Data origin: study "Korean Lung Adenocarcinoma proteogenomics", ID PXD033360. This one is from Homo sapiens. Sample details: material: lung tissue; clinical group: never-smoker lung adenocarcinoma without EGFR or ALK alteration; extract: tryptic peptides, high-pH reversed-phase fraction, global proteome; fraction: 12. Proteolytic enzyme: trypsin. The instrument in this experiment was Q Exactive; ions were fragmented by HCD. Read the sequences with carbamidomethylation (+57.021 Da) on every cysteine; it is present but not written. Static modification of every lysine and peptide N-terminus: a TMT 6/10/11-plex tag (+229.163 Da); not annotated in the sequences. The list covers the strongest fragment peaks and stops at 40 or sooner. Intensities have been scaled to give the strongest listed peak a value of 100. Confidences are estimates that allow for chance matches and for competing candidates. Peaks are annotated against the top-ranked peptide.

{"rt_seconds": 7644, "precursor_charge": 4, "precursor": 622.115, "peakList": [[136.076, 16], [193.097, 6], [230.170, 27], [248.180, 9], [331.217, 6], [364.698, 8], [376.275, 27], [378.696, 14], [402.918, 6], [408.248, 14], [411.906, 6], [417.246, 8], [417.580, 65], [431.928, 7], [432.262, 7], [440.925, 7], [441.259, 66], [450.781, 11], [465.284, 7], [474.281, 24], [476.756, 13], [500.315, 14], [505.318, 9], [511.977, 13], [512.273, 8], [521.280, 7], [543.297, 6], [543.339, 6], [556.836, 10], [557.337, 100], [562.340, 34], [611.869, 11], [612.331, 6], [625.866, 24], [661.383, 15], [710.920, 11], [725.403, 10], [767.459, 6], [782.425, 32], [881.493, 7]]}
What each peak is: immonium Y 136.076 | tag ion 230.170 | b_1 331.217 | y_1 376.275 | b_7(3+) 417.580 | b_4(2+) 450.781 | b_9(3+) 474.281 | b_5(2+) 500.315 | y_2 505.318 | b_10(3+) 511.977 | b_3 543.297 | b_6(2+) 557.337 | y_3 562.340 | b_7(2+) 625.866 | b_8(2+) 661.383 | b_9(2+) 710.920 | y_4 725.403 | b_10(2+) 767.459 | y_5 782.425 | y_6 881.493
Call: TPDKVNHAVLAVGYGEK (99%)
Formula: C104[13C]12H188N25[15N]3O31; Calculated monoisotopic mass: 2484.4309 Da; Bond coverage: 15 of 16; Precursor neutral mass: 2484.431 Da